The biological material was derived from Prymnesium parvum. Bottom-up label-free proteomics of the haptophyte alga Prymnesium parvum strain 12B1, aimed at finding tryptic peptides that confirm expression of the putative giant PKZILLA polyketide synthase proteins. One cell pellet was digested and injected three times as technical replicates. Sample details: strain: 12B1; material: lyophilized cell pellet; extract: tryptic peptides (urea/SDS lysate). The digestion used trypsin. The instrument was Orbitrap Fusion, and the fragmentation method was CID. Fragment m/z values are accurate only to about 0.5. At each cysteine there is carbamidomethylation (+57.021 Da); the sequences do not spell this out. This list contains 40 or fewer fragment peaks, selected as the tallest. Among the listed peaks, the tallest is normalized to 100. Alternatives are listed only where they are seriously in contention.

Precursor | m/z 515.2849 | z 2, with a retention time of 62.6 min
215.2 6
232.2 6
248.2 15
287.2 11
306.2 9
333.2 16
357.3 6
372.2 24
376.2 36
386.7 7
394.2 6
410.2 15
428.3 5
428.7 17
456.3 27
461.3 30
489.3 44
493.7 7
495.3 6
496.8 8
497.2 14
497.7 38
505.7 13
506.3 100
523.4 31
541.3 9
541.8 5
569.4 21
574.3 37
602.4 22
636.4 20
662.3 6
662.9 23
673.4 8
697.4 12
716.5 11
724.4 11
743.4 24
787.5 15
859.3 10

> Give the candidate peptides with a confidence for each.
1) GIDAVLQTGR (0.99)

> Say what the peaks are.
y2 232.2, y3 333.2, y4 461.3, y5 574.3, y6 673.4, y8 859.3, b4 357.3, b5 456.3, b6 569.4, b7 697.4, y2-17 215.2, a5 428.3, a6 541.3, parent-18(2+) 506.3